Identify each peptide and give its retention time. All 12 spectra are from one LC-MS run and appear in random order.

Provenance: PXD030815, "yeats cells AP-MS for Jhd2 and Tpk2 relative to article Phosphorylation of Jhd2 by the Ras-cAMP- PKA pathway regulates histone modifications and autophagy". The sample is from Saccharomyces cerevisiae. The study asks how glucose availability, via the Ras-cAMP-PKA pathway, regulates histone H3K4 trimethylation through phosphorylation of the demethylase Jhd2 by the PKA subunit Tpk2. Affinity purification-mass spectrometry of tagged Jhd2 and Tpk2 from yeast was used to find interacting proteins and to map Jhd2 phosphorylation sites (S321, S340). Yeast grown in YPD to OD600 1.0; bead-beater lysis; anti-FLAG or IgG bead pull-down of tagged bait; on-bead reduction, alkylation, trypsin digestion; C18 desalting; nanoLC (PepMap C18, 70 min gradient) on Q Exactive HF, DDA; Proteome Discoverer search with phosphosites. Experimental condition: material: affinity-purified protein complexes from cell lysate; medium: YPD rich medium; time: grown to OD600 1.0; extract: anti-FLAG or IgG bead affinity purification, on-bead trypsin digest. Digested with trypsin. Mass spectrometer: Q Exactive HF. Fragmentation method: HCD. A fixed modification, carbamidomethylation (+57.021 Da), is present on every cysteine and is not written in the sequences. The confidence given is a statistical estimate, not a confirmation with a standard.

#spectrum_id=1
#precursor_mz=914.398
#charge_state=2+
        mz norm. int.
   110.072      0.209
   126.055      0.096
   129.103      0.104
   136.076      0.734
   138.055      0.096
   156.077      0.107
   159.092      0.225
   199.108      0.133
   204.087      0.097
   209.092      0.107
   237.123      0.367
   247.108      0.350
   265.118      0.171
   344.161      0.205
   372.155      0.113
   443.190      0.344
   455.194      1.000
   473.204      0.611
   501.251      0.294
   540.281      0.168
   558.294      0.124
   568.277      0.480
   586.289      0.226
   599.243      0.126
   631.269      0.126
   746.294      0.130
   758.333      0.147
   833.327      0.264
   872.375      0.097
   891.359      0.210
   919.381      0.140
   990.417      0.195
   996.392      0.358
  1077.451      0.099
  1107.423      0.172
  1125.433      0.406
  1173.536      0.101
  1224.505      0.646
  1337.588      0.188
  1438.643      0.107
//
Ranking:
1. EPYTIVEYSDSTHASE [secure]
Peak identities:
mz,ion
136.076,immonium Y
1224.505,y_11
473.204,b_4-18
1125.433,y_10
237.123,internal-YT-28
996.392,y_9
247.108,internal-YT-18
443.190,y_4
833.327,y_8
586.289,b_5-18
110.072,immonium H
1337.588,y_12
1107.423,y_10-18
265.118,internal-YT
199.108,a_2
746.294,y_7
631.269,y_6
372.155,b_3-18
1438.643,y_13
209.092,b_2-18
tR = 35.0 min

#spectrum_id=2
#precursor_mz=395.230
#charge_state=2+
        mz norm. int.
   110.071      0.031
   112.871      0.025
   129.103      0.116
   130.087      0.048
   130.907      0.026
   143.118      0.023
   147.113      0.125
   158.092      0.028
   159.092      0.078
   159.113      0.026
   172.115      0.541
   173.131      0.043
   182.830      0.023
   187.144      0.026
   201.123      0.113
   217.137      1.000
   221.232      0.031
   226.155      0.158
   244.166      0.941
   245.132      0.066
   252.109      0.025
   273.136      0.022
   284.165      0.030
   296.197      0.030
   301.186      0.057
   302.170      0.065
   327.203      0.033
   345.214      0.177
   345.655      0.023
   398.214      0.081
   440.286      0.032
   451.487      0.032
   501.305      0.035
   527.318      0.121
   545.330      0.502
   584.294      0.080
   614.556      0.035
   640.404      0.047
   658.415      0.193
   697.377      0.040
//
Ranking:
1. MISLTPK [secure]
Peak identities:
mz,ion
217.137,a_2
244.166,y_2
545.330,y_5
658.415,y_6
345.214,y_3
226.155,y_2-18
147.113,y_1
527.318,y_5-18
129.103,y_1-18
201.123,internal-IS
245.132,b_2
302.170,internal-SLT
130.087,y_1-17
640.404,y_6-18
173.131,internal-IS-28
327.203,y_3-18
440.286,y_4-18
tR = 21.4 min

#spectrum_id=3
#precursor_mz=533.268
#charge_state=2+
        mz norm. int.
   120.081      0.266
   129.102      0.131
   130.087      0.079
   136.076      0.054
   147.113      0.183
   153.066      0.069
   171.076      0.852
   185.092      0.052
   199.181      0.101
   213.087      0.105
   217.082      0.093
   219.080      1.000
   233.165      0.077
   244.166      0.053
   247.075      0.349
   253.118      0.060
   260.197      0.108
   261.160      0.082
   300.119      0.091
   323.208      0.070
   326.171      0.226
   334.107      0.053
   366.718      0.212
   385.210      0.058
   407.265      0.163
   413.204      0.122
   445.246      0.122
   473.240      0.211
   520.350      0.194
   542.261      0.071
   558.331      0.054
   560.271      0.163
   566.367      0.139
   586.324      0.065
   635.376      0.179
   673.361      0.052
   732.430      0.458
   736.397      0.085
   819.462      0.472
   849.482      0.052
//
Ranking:
1. DMSPDLFIK [secure]
Peak identities:
mz,ion
219.080,a_2
819.462,y_7
732.430,y_6
247.075,b_2
120.081,immonium F
326.171,internal-PDL
366.718,y_6^2
473.240,internal-PDLF
520.350,y_4
147.113,y_1
635.376,y_5
407.265,y_3
129.102,y_1-18
413.204,internal-SPDL
260.197,y_2
213.087,internal-PD
300.119,internal-SPD
261.160,internal-LF
130.087,y_1-17
233.165,internal-LF-28
586.324,internal-PDLFI
334.107,b_3
185.092,internal-SP
tR = 44.9 min

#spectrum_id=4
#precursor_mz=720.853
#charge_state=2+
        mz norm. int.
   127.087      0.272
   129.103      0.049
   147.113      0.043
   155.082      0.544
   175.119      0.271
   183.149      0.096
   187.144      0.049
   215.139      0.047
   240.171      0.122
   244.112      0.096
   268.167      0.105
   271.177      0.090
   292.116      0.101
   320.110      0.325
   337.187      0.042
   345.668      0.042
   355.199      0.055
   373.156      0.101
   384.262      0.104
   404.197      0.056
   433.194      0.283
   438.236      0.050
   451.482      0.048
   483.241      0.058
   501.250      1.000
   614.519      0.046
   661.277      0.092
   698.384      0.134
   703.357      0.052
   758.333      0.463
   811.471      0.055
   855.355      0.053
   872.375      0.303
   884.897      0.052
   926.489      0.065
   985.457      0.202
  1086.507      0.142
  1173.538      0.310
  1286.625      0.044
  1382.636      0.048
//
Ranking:
1. GPISTINPCPPCK [secure]
Peak identities:
mz,ion
501.250,y_4
155.082,b_2
758.333,y_6
1173.538,y_10
872.375,y_7
127.087,a_2
985.457,y_8
1086.507,y_9
240.171,a_3
268.167,b_3
661.277,y_5
483.241,y_4-18
404.197,y_3
355.199,b_4
855.355,y_7-17
438.236,b_5-18
187.144,internal-TI-28
129.103,y_1-18
215.139,internal-TI
1286.625,y_11
147.113,y_1
337.187,b_4-18
tR = 22.6 min

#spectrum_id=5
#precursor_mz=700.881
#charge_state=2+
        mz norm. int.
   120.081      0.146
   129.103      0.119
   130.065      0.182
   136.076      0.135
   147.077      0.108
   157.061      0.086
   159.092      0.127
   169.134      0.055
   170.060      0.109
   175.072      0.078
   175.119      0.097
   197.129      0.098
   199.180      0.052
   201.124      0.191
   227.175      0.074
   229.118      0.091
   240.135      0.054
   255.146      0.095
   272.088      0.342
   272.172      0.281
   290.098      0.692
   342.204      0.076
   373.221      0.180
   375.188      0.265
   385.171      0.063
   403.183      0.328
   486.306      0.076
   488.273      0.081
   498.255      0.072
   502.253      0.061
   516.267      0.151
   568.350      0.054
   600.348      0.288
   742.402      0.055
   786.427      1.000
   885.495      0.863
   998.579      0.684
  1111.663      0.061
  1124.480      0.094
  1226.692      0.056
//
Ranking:
1. SSDILVWNLTPR [secure]
Peak identities:
mz,ion
786.427,y_6
885.495,y_7
290.098,b_3
998.579,y_8
272.088,b_3-18
403.183,b_4
600.348,y_5
272.172,y_2
375.188,a_4
201.124,internal-DI-28
373.221,y_3
516.267,b_5
159.092,immonium W
147.077,a_2
175.119,y_1
255.146,y_2-17
229.118,internal-DI
157.061,b_2-18
488.273,a_5
175.072,b_2
342.204,internal-DIL
486.306,y_4
227.175,internal-IL
498.255,b_5-18
385.171,b_4-18
1111.663,y_9
1226.692,y_10
199.180,internal-IL-28
tR = 52.5 min

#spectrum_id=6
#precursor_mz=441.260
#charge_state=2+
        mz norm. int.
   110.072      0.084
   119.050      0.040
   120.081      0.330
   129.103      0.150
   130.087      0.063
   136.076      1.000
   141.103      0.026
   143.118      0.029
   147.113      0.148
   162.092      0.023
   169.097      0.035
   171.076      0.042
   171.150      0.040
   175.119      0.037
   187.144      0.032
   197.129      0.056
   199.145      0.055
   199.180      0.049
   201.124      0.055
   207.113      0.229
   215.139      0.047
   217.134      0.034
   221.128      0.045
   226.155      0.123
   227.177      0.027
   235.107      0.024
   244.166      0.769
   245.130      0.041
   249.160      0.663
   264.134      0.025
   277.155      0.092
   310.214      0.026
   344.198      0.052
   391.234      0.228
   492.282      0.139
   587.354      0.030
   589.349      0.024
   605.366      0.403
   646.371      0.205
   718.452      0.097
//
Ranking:
1. YIITFPK [secure]
Peak identities:
mz,ion
136.076,immonium Y
244.166,y_2
249.160,a_2
605.366,y_5
120.081,immonium F
391.234,y_3
129.103,y_1-18
147.113,y_1
492.282,y_4
226.155,y_2-18
718.452,y_6
277.155,b_2
130.087,y_1-17
197.129,internal-IT-18
199.180,internal-II-28
215.139,internal-IT
245.130,internal-FP
217.134,internal-FP-28
187.144,internal-IT-28
587.354,y_5-18
227.177,internal-II
tR = 38.1 min

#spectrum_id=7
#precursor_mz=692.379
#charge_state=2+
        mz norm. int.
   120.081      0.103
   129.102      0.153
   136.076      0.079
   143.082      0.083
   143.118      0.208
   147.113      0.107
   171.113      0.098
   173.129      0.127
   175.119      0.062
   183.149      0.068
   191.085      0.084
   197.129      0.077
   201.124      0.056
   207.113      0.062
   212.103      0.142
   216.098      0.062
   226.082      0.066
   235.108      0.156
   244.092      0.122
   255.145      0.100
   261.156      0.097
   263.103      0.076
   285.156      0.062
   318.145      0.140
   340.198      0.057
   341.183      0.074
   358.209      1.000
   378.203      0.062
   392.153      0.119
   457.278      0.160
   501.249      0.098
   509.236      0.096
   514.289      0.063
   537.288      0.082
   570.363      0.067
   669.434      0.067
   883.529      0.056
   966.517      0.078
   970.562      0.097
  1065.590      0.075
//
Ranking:
1. GLNESDVVLVPNK [secure]
Peak identities:
mz,ion
358.209,y_3
143.118,a_2
457.278,y_4
129.102,y_1-18
212.103,internal-PN
244.092,internal-NE
147.113,y_1
171.113,b_2
261.156,y_2
970.562,y_9
197.129,internal-VP
341.183,y_3-17
669.434,y_6
570.363,y_5
226.082,internal-NE-18
285.156,b_3
216.098,internal-NE-28
340.198,y_3-18
883.529,y_8
tR = 31.8 min

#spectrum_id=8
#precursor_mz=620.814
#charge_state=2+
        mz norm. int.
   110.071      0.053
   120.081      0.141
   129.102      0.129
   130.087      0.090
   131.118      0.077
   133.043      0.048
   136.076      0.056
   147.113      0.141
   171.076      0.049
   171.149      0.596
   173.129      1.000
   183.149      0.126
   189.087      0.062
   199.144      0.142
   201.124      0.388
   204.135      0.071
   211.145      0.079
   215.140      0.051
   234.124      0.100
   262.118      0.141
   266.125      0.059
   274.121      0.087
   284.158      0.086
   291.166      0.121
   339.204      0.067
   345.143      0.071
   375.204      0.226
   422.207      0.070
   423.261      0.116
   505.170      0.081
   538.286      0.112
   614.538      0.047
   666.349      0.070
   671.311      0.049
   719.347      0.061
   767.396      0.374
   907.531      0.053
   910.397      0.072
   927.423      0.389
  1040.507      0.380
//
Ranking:
1. SILCTQDYLK [secure]
Peak identities:
mz,ion
173.129,a_2
927.423,y_7
201.124,b_2
1040.507,y_8
767.396,y_6
147.113,y_1
129.102,y_1-18
423.261,y_3
538.286,y_4
130.087,y_1-17
274.121,internal-LC
505.170,internal-CTQD
910.397,y_7-17
345.143,internal-TQD
666.349,y_5
136.076,immonium Y
133.043,immonium C(cam)
tR = 36.2 min

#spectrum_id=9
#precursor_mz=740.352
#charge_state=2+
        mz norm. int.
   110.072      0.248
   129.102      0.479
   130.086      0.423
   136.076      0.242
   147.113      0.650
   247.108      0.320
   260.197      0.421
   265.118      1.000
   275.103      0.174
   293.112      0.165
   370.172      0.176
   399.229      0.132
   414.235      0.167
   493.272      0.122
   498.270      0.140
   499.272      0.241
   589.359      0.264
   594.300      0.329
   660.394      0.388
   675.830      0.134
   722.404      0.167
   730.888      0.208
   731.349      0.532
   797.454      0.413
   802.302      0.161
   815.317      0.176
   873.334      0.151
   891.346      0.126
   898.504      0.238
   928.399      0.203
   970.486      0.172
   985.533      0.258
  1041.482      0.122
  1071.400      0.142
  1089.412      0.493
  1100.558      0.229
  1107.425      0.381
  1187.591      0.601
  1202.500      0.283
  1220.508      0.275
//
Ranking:
1. EYSDSTHASEILK [secure]
Peak identities:
mz,ion
265.118,a_2
147.113,y_1
1187.591,y_11
731.349,prec-18^2
1089.412,b_10-18
129.102,y_1-18
130.086,y_1-17
260.197,y_2
797.454,y_7
660.394,y_6
1107.425,b_10
594.300,y_11^2
1202.500,b_11-18
1220.508,b_11
589.359,y_5
985.533,y_9
110.072,immonium H
136.076,immonium Y
898.504,y_8
1100.558,y_10
275.103,b_2-18
293.112,b_2
802.302,b_7-18
873.334,b_8-18
675.830,y_12^2
399.229,y_7^2
891.346,b_8
493.272,y_9^2
tR = 18.7 min

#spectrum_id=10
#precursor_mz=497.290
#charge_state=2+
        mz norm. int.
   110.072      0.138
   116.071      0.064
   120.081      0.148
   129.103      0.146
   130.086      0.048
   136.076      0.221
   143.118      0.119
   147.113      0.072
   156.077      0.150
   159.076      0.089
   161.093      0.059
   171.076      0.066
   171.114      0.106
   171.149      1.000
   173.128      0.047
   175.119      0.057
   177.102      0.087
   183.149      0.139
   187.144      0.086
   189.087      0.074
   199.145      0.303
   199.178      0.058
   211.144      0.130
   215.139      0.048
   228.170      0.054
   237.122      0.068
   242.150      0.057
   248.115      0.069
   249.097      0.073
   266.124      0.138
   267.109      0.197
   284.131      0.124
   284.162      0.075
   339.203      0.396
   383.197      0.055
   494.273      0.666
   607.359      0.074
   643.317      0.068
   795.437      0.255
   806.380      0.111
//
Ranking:
1. VVSTLPIQH [secure]
Peak identities:
mz,ion
171.149,a_2
494.273,y_4
339.203,internal-PIQ
199.145,b_2
795.437,y_7
267.109,y_2-17
156.077,y_1
183.149,internal-LP-28
110.072,immonium H
266.124,y_2-18
211.144,internal-LP
187.144,internal-TL-28
607.359,y_5
189.087,internal-ST
171.076,internal-ST-18
161.093,internal-ST-28
242.150,internal-IQ
215.139,internal-TL
tR = 20.9 min

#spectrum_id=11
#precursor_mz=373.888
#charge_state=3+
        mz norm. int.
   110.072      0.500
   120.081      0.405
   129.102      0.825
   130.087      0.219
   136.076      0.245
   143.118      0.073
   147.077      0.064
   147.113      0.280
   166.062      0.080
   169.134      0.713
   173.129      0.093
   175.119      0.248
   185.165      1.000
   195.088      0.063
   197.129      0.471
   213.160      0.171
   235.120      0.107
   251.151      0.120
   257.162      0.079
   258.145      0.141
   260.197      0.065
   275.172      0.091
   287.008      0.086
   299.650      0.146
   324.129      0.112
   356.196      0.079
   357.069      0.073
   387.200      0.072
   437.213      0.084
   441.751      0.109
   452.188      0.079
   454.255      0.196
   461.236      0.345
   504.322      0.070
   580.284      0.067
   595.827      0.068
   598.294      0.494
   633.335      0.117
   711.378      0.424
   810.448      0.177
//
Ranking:
1. LVPVIHGEQK [secure]
Peak identities:
mz,ion
185.165,a_2
129.102,y_1-18
169.134,internal-VP-28
110.072,immonium H
598.294,y_5
197.129,internal-VP
711.378,y_6
461.236,y_4
147.113,y_1
130.087,y_1-17
454.255,y_8^2
810.448,y_7
213.160,b_2
299.650,y_5^2
258.145,y_2-17
251.151,internal-IH
633.335,internal-PVIHGE
324.129,internal-HGE
275.172,y_2
437.213,internal-IHGE
452.188,internal-HGEQ
356.196,y_6^2
257.162,y_2-18
580.284,y_5-18
195.088,internal-HG
tR = 11.8 min

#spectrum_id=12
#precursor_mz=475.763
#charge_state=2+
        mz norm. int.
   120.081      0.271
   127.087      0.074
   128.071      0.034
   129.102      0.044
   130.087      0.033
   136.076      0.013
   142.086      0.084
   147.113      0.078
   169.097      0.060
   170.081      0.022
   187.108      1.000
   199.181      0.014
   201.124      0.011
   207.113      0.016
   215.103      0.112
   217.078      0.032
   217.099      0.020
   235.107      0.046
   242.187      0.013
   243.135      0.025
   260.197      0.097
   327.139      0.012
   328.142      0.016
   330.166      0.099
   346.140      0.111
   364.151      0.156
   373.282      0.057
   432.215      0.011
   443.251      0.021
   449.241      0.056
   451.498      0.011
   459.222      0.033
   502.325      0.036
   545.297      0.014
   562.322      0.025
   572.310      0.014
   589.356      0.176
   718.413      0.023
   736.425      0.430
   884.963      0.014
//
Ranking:
1. DVFSELIK [secure]
Peak identities:
mz,ion
187.108,a_2
736.425,y_6
120.081,immonium F
589.356,y_5
364.151,internal-FSE
215.103,b_2
346.140,internal-FSE-18
330.166,internal-SEL
260.197,y_2
147.113,y_1
373.282,y_3
235.107,internal-FS
129.102,y_1-18
502.325,y_4
130.087,y_1-17
243.135,internal-EL
718.413,y_6-18
443.251,internal-SELI
217.099,internal-FS-18
207.113,internal-FS-28
242.187,y_2-18
tR = 51.3 min